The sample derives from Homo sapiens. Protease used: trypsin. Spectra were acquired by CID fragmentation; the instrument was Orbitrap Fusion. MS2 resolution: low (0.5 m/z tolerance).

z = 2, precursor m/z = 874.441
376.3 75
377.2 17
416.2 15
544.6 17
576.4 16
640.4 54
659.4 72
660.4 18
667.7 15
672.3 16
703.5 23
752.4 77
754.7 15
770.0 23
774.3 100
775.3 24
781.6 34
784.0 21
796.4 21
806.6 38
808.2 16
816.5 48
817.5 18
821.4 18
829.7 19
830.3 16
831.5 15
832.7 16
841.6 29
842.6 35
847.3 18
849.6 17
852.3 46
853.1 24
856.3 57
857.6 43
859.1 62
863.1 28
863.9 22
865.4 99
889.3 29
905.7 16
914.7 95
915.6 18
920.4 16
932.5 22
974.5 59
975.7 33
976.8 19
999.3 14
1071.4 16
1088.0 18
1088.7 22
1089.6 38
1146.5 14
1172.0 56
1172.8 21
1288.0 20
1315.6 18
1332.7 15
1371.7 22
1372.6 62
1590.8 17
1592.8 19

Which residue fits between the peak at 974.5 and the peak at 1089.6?
Gap of 115.1 observed, consistent with residue mass 115.0 for aspartate (D).

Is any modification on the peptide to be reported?
Yes (a TMT 6/10/11-plex tag on the N-terminus and a TMT 6/10/11-plex tag on K11).

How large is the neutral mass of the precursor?
The m/z less the proton mass (1.00728), all multiplied by 2, is 1746.867 Da.

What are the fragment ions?
376.3: y(1), 377.2: y(1) isotope, 416.2: b(1), 659.4: b(3), 660.4: b(3) isotope, 774.3: b(4), 775.3: b(4) isotope, 816.5: y(5), 817.5: y(5) isotope, 865.4: precursor-H2O++, 932.5: b(6), 974.5: y(7), 975.7: y(7) isotope, 1089.6: y(8), 1332.7: y(10), 1372.6: b(10)

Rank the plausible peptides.
[TMT6plex]-WQDDTGPPMDK[TMT6plex], 0.99

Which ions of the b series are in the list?
b1, b3, b4, b6 and b10.

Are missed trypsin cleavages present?
No missed sites.

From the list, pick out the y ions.
y1, y5, y7, y8 and y10.